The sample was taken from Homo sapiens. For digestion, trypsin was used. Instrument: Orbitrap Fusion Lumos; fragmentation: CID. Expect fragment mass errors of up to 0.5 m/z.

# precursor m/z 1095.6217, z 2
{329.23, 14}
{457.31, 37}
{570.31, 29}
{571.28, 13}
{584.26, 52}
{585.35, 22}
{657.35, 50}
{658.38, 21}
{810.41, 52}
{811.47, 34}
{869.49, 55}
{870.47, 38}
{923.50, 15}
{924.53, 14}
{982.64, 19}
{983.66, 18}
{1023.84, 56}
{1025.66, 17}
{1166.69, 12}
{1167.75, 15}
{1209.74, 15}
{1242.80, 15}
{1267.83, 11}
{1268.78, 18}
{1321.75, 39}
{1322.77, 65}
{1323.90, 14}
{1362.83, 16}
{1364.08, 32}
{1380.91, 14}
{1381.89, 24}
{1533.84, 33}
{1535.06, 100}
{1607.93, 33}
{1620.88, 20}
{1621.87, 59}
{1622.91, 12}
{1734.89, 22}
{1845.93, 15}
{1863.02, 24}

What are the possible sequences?
* [TMT6plex]-VQLSPDLLATLPEPASPGR	99%

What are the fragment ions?
| m/z | ion |
|---|---|
| 869.49 | b(6) |
| 584.26 | y(6) |
| 810.41 | y(8) |
| 657.35 | b(4) |
| 1321.75 | y(13) |
| 870.47 | b(6) iso1 |
| 457.31 | b(2) |
| 811.47 | y(8) iso1 |
| 1533.84 | y(15) |
| 570.31 | b(3) |
| 585.35 | y(6) iso1 |
| 658.38 | b(4) iso1 |
| 1620.88 | y(16) |
| 982.64 | b(7) |
| 1362.83 | b(11)-H2O |
| 923.50 | y(9) |
| 1380.91 | b(11) |
| 329.23 | y(3) or b(1) |
| 571.28 | b(3) iso1 |
| 1166.69 | b(9) |
| 1267.83 | b(10) |

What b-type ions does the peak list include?
b2, b3, b4, b6, b7, b9, b10 and b11.